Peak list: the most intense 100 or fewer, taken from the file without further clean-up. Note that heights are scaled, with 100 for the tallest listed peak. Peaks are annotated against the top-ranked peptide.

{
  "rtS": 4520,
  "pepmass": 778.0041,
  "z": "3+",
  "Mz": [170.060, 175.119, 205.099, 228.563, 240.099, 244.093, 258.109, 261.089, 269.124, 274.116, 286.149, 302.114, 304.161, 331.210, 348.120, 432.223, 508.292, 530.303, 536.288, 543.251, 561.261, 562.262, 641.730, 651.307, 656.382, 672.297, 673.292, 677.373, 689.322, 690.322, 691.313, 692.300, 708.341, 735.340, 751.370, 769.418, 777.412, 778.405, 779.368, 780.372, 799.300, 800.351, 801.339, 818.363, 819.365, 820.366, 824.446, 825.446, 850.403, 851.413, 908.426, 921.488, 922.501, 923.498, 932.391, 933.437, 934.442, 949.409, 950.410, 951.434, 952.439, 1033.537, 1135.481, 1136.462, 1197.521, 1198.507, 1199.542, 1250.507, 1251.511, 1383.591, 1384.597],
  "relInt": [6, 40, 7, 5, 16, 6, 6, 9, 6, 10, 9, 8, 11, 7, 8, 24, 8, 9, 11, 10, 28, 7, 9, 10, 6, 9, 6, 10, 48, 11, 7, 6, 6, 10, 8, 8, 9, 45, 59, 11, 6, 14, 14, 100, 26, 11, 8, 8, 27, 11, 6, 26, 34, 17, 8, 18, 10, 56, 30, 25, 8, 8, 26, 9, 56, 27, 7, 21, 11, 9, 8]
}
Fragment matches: 175.119 = y1; 240.099 = int EQ-H2O; 244.093 = int DGA; 258.109 = int EQ; 261.089 = int ME; 274.116 = int DW-CO; 286.149 = y2-H2O; 302.114 = int DW; 304.161 = y2; 348.120 = int TMD; 432.223 = y3; 536.288 = b5; 543.251 = y4-H2O; 561.261 = y4; 562.262 = y4 isotope; 651.307 = b6; 672.297 = y5-NH3; 689.322 = y5; 690.322 = y5 isotope; 692.300 = b13++; 708.341 = b7; 800.351 = y6-H2O; 801.339 = y6-NH3; 818.363 = y6; 819.365 = y6 isotope; 820.366 = y6 2nd isotope; 850.403 = b9; 851.413 = b9 isotope; 932.391 = y7-NH3; 933.437 = b10-H2O; 934.442 = b10-H2O isotope; 949.409 = y7; 950.410 = y7 isotope; 1135.481 = y8; 1197.521 = b12; 1250.507 = y9; 1251.511 = y9 isotope; 1383.591 = b13; 1384.597 = b13 isotope
Call: LGEVHDGAATMDWMEQEQER (tentative, 50%); IGEVHDGAATMDWMEQEQER (tentative, 50%)
Observed mass: 2330.990 Da

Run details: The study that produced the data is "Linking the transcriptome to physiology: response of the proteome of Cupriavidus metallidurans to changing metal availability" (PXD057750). The biological material was derived from Cupriavidus metallidurans CH34. Conditions of this sample: medium: Tris-buffered mineral salt medium with sodium gluconate. Enzyme used for proteolysis: trypsin. The measurements used Orbitrap Exploris 480 as the mass spectrometer and HCD for fragmentation.